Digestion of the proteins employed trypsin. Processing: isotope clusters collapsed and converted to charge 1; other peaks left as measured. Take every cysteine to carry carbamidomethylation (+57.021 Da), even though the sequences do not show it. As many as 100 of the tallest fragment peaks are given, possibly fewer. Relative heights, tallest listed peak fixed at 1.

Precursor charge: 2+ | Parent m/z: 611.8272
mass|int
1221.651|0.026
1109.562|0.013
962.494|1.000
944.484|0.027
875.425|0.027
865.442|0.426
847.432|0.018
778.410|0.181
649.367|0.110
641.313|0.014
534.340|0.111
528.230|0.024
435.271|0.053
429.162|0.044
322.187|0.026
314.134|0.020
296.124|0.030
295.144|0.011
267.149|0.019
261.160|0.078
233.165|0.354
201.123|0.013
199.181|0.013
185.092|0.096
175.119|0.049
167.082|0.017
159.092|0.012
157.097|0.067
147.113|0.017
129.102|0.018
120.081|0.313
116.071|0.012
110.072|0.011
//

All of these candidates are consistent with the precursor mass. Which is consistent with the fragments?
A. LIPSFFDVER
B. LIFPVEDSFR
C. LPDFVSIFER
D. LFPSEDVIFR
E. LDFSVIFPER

D, i.e. LFPSEDVIFR. Counting the matched b and y ions gives 2 for A, 3 for B, 2 for C, 10 for D and 2 for E.

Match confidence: 99%
Explained peaks: 120.081: Imm-F, 157.097: int(PS-CO), 167.082: int(PS-H2O), 175.119: y1, 185.092: int(PS), 233.165: a2, 261.160: b2, 296.124: int(PSE-H2O), 314.134: int(PSE), 322.187: y2, 429.162: int(PSED), 435.271: y3, 528.230: int(PSEDV), 534.340: y4, 641.313: int(PSEDVI), 649.367: y5, 778.410: y6, 847.432: y7-H2O, 865.442: y7, 944.484: y8-H2O, 962.494: y8, 1109.562: y9